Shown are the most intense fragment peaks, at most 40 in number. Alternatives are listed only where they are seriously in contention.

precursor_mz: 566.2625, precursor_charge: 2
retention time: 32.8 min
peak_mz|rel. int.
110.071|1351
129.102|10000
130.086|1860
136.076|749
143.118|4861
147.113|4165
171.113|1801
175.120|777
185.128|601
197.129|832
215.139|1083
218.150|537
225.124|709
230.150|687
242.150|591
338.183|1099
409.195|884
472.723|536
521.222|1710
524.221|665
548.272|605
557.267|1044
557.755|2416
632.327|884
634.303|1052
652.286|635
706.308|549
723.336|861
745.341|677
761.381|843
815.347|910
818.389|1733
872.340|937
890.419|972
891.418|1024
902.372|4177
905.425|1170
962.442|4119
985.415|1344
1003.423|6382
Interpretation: KTSYQDC(mmts)IK
Confidence: 0.99
Mods: methylthio (MMTS) blocking on C7
Elemental formula: C47H78N12O16S2
Calculated mass: 1130.5100 Da
Precursor mass error: +0.4 ppm
Share of listed intensity explained: 56%
Bonds covered: 8 of 8
Fragment assignments:
y1-H2O: 129.102
y1-NH3: 130.086
imm(Y): 136.076
y1: 147.113
b2: 230.150
y3: 409.195
y4: 524.221
parent-H2O(2+): 557.267
parent-NH3(2+): 557.755
y5: 652.286
b6-NH3: 706.308
b6: 723.336
y6: 815.347
b7: 872.340
y7: 902.372
b8: 985.415
y8: 1003.423

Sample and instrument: Biological source: Rattus norvegicus. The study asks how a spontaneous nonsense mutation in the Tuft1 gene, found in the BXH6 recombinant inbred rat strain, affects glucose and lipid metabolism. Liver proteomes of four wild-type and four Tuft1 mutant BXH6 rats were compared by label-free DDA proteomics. The sample: strain: BXH6 recombinant inbred; material: liver; genotype: Tuft1 nonsense mutant. Digest: trypsin. Instrument: Orbitrap Exploris 480 (fragmentation by HCD).